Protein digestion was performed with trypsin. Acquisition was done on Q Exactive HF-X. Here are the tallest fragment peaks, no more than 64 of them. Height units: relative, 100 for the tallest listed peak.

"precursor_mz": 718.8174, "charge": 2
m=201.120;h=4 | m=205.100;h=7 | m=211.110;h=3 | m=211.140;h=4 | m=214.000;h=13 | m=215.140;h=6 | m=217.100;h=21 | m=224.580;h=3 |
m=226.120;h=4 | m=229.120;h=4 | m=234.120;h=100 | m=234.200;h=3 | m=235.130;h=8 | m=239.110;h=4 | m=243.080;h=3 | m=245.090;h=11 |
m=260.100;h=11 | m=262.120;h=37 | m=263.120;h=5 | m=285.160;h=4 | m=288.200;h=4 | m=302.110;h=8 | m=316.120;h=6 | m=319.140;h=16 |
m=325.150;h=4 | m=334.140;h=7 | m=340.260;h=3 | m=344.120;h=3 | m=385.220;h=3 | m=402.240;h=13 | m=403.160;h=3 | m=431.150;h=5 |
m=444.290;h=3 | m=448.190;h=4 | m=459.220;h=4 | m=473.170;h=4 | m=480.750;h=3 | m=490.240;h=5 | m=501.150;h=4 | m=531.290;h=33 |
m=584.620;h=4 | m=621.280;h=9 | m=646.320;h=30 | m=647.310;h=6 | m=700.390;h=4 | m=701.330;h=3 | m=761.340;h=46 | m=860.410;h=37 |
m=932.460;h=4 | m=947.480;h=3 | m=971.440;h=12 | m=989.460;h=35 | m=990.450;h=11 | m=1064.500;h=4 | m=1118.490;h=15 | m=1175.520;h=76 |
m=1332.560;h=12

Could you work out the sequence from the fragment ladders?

The neutral mass calculated from the precursor m/z 718.8174 and charge 2+ is 1435.620 Da.

y ladder (C-terminus first), start = water + proton (19.018):
y2 288.200: +269.182 = a gap (could be L/I + R, in either order)
y3 402.240: +114.040 = N
y4 531.290: +129.050 = E
y5 646.320: +115.030 = D
y6 761.340: +115.020 = D
y7 860.410: +99.070 = V
y8 989.460: +129.050 = E
y9 1118.490: +129.030 = E
y10 1175.520: +57.030 = G
The gap from the last y ion to the whole peptide (MH+) is 261.11, which corresponds to a gap (could be F + N, in either order)

b-ion ladder, read starting at the N-terminus, from a single proton (1.007):
b2 262.120: +261.113 = a gap (could be F + N, in either order)
b3 319.140: +57.020 = G
b4 448.190: +129.050 = E

From these steps alone: <261.113>GEEVDDEN<269.182>.

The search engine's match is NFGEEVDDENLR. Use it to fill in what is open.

- NF: calculated 261.111, observed 261.113
- LR: calculated 269.185, observed 269.182
Peptide mass: 1435.622 Da (calculated).

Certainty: 0.99
Peak annotations:
211.110,int EV-H2O
229.120,int EV
234.120,a2
245.090,b2-NH3
262.120,b2
288.200,y2
302.110,b3-NH3
319.140,b3
334.140,int FGE
385.220,y3-NH3
402.240,y3
431.150,b4-NH3
448.190,b4
531.290,y4
646.320,y5
761.340,y6
860.410,y7
971.440,y8-H2O
989.460,y8
1118.490,y9
1175.520,y10